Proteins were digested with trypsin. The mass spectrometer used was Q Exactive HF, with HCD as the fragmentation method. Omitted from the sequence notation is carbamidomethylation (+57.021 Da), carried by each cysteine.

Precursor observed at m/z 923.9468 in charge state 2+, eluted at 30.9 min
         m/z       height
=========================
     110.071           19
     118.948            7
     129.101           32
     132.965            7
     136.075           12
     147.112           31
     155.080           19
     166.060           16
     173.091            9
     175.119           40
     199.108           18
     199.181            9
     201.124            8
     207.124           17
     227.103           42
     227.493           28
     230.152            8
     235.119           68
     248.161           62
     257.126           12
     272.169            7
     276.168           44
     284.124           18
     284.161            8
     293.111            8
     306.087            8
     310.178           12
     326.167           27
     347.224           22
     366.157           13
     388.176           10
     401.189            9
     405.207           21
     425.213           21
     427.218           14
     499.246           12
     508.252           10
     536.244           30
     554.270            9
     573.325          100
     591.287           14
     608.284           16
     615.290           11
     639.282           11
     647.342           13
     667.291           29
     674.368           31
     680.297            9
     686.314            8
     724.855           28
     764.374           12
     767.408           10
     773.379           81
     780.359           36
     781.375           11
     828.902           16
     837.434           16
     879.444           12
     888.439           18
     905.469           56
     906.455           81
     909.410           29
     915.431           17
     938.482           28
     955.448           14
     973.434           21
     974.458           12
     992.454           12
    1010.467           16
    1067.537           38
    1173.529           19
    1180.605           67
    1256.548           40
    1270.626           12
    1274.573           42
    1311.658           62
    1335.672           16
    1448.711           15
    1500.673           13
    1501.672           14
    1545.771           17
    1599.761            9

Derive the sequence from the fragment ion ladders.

The precursor at m/z 923.9468, charge 2+, has a neutral mass of 1845.879 Da.

y ions, from the C-terminus, starting at water plus a proton (19.018):
y1 147.112: +128.094 = K
y2 248.161: +101.049 = T
y3 347.224: +99.063 = V
y5 573.325: +226.101 = a gap that may be E + P (this step gives no order)
y6 674.368: +101.043 = T
y7 837.434: +163.066 = Y
y8 938.482: +101.048 = T
y9 1067.537: +129.055 = E
y10 1180.605: +113.068 = L/I
y11 1311.658: +131.053 = M
y12 1448.711: +137.053 = H
y13 1545.771: +97.060 = P
From the last y ion to the intact peptide (MH+): 301.12 = a gap that may be D + W (this step gives no order)

b ions in order from the N-terminus, measured from a proton (1.007):
b2 173.091: +172.084 = a gap that may be A + T (this step gives no order)
b(n) 536.244: +363.153 = a stretch that the mass alone does not identify
b(n) 667.291: +131.047 = M
b(n) 780.359: +113.068 = L/I
b(n) 909.410: +129.051 = E
b(n) 1010.467: +101.057 = T
b(n) 1173.529: +163.062 = Y
b(n) 1274.573: +101.044 = T
b(n) 1500.673: +226.100 = a gap that may be E + P (this step gives no order)
b(n) 1599.761: +99.088 = V
Last b ion to MH+ minus water: 229.11 = a gap that may be Q + T (this step gives no order)

Across the two ladders, b 173.091 to the complement of y 1545.771: 129.03 = E

So far the sequence reads [172.084]EPHMLETYT[226.100]VTK, with masses in place of the unread parts. Mass does not tell L from I, so L stands for either.

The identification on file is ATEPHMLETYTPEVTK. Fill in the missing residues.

172.084: AT, 172.085 by calculation
226.100: PE, 226.095 by calculation
The peptide's calculated mass is 1845.882 Da.

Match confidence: confident
Peak labels: {"y1": 147.112, "y2": 248.161, "y3": 347.224, "y5": 573.325, "y6": 674.368, "y7": 837.434, "y8": 938.482, "y9": 1067.537, "y10": 1180.605, "y11": 1311.658, "y12": 1448.711, "y12^2+": 724.855, "y13": 1545.771, "y13^2+": 773.379, "y15^2+": 888.439, "b2": 173.091, "b5": 536.244, "b6": 667.291, "b7": 780.359, "b8": 909.410, "b9": 1010.467, "b10": 1173.529, "b11": 1274.573, "b12^2+": 686.314, "b13": 1500.673, "b14": 1599.761, "y1-H2O": 129.101, "y2-H2O": 230.152, "y13-H2O^2+": 764.374, "y14-H2O^2+": 828.902, "b2-H2O": 155.080, "b3-H2O": 284.124, "b9-H2O": 992.454, "b11-H2O": 1256.548, "a5": 508.252, "precursor-NH3^2+": 915.431, "internal-TP": 199.108, "internal-VT": 201.124, "internal-PH-CO": 207.124, "internal-EP": 227.103, "internal-PH": 235.119, "internal-PHM": 366.157, "internal-TPEV": 427.218, "internal-PHMLE": 608.284, "imm(H)": 110.071, "imm(Y)": 136.075, "b13 isotope": 1501.672}